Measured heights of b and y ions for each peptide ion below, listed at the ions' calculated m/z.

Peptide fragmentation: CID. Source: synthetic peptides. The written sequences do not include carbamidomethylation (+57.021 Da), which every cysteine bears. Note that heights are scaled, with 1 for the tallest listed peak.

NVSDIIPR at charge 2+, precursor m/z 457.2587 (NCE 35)
799.467/0.01 = y7
739.398/0.01 = b7
700.399/1.00 = y6
642.346/0.07 = b6
613.367/0.08 = y5
529.262/0.06 = b5
498.340/0.05 = y4
416.178/0.03 = b4
400.237/0.02 = y7²⁺
385.256/0.12 = y3
350.703/0.01 = y6²⁺
301.151/0.02 = b3
272.172/0.11 = y2
214.119/0.25 = b2
175.119/0.01 = y1

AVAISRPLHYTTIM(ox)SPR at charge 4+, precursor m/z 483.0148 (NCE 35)
1108.626/0.01 = b10
984.482/0.01 = y8
945.563/0.01 = b9
929.504/0.01 = y16²⁺
879.970/0.01 = y15²⁺
844.451/0.01 = y14²⁺
829.440/0.01 = b15²⁺
821.419/0.01 = y7
808.504/0.01 = b8
787.909/0.01 = y13²⁺
785.924/0.01 = b14²⁺
744.393/0.01 = y12²⁺
720.371/0.01 = y6
712.406/0.04 = b13²⁺
695.420/0.01 = b7
666.342/0.01 = y11²⁺
655.864/0.09 = b12²⁺
620.005/0.03 = y16³⁺
619.323/0.01 = y5
617.816/0.01 = y10²⁺
605.341/0.01 = b11²⁺
598.367/0.01 = b6
586.982/1.00 = y15³⁺
585.647/0.01 = b16³⁺
563.303/0.05 = y14³⁺
554.817/0.01 = b10²⁺
553.296/0.01 = b15³⁺
525.608/0.02 = y13³⁺
524.285/0.04 = b14³⁺
506.239/0.09 = y4
496.598/0.01 = y12³⁺
492.745/0.01 = y8²⁺
475.273/0.01 = b13³⁺
473.285/0.05 = b9²⁺
442.266/0.01 = b5
437.579/0.01 = b12³⁺
412.213/0.01 = y10³⁺
411.213/0.01 = y7²⁺
374.518/0.01 = y9³⁺
370.214/0.01 = b10³⁺
360.689/0.01 = y6²⁺
359.204/0.03 = y3
355.234/0.01 = b4
348.214/0.01 = b7²⁺
310.165/0.01 = y5²⁺
299.687/0.01 = b6²⁺
272.172/0.01 = y2
253.623/0.02 = y4²⁺
242.150/0.01 = b3
180.106/0.01 = y3²⁺
175.119/0.01 = y1
171.113/0.04 = b2

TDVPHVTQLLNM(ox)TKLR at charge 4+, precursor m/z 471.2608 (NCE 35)
1104.605/0.01 = b10
1004.592/0.01 = y8
991.521/0.01 = b9
891.508/0.01 = y7
890.991/0.01 = y15²⁺
878.437/0.01 = b8
783.943/0.03 = y13²⁺
778.424/0.01 = y6
750.378/0.01 = b7
735.417/0.02 = y12²⁺
683.345/0.01 = b12²⁺
666.887/0.05 = y11²⁺
664.381/0.01 = y5
649.330/0.02 = b6
617.353/0.08 = y10²⁺
609.828/0.01 = b11²⁺
594.329/0.29 = y15³⁺
566.829/0.05 = y9²⁺
555.987/1.00 = y14³⁺
552.806/0.01 = b10²⁺
550.262/0.09 = b5
532.280/0.01 = b14³⁺
517.346/0.06 = y4
502.800/0.09 = y8²⁺
496.264/0.01 = b9²⁺
490.613/0.30 = y12³⁺
446.258/0.08 = y7²⁺
444.927/0.02 = y11³⁺
439.722/0.02 = b8²⁺
416.298/0.01 = y3
413.203/0.01 = b4
411.904/0.01 = y10³⁺
389.716/0.02 = y6²⁺
378.222/0.01 = y9³⁺
375.693/0.01 = b7²⁺
335.536/0.01 = y8³⁺
325.169/0.02 = b6²⁺
316.150/0.03 = b3
288.203/0.04 = y2
275.635/0.01 = b5²⁺
260.146/0.01 = y6³⁺
259.176/0.01 = y4²⁺
222.132/0.01 = y5³⁺
217.082/0.11 = b2
175.119/0.01 = y1
173.120/0.01 = y4³⁺

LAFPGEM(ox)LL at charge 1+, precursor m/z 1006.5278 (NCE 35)
893.444/0.02 = y8
875.433/0.23 = b8
822.407/0.51 = y7
762.349/0.08 = b7
675.338/1.00 = y6
615.314/0.03 = b6
578.285/0.01 = y5
521.264/0.01 = y4
486.271/0.01 = b5
429.250/0.01 = b4
392.221/0.01 = y3
332.197/0.01 = b3

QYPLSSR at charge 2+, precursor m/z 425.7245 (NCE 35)
722.383/0.05 = y6
676.330/0.01 = b6
589.298/0.02 = b5
559.320/0.58 = y5
462.267/0.07 = y4
389.182/0.01 = b3
361.695/0.01 = y6²⁺
349.183/0.27 = y3
292.129/0.27 = b2
280.164/1.00 = y5²⁺
262.151/0.14 = y2
231.637/0.01 = y4²⁺
175.119/0.03 = y1

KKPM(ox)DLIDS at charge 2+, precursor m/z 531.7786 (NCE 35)
957.507/0.01 = b8
934.455/0.02 = y8
842.480/0.22 = b7
806.360/0.10 = y7
729.396/0.06 = b6
709.307/0.01 = y6
616.312/0.05 = b5
562.272/0.01 = y5
501.285/0.04 = b4
479.257/1.00 = b8²⁺
447.245/0.09 = y4
421.744/0.18 = b7²⁺
365.202/0.02 = b6²⁺
354.250/0.01 = b3
334.161/0.02 = y3
308.660/0.01 = b5²⁺
257.197/0.04 = b2
251.146/0.01 = b4²⁺
221.077/0.09 = y2

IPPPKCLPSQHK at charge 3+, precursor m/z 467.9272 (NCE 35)
1094.578/0.01 = y9
990.544/0.01 = b9
869.430/0.01 = y7
806.459/0.01 = b7
709.399/0.01 = y6
693.375/0.01 = b6
644.845/0.14 = y11²⁺
628.334/0.02 = b11²⁺
596.319/1.00 = y10²⁺
596.315/1.00 = y5
559.805/0.01 = b10²⁺
547.792/0.02 = y9²⁺
533.345/0.01 = b5
499.266/0.01 = y8²⁺
499.262/0.01 = y4
495.776/0.01 = b9²⁺
452.260/0.01 = b8²⁺
435.219/0.01 = y7²⁺
412.230/0.01 = y3
405.250/0.01 = b4
403.733/0.04 = b7²⁺
355.203/0.01 = y6²⁺
347.191/0.01 = b6²⁺
308.197/0.01 = b3
298.661/0.02 = y5²⁺
284.172/0.01 = y2
267.176/0.01 = b5²⁺
250.135/0.01 = y4²⁺
211.144/0.10 = b2
147.113/0.01 = y1

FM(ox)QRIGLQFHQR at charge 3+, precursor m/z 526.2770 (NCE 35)
1274.646/0.01 = b10
1154.654/0.01 = y9
1137.587/0.03 = b9
998.553/0.01 = y8
990.519/0.05 = b8
885.469/0.03 = y7
862.460/0.11 = b7
828.448/0.02 = y6
749.376/0.06 = b6
715.378/0.44 = y11²⁺
715.363/0.44 = y5
701.856/0.08 = b11²⁺
692.355/0.04 = b5
641.860/1.00 = y10²⁺
637.827/0.06 = b10²⁺
587.305/0.47 = y4
579.271/0.05 = b4
577.831/0.12 = y9²⁺
569.297/0.08 = b9²⁺
499.780/0.32 = y8²⁺
495.763/0.01 = b8²⁺
440.236/0.39 = y3
431.734/0.10 = b7²⁺
423.170/0.06 = b3
414.727/0.04 = y6²⁺
375.192/0.04 = b6²⁺
358.185/0.03 = y5²⁺
346.681/0.01 = b5²⁺
303.178/0.14 = y2
295.111/0.06 = b2
294.156/0.08 = y4²⁺
290.139/0.02 = b4²⁺
220.622/0.05 = y3²⁺
175.119/0.03 = y1
152.092/0.01 = y2²⁺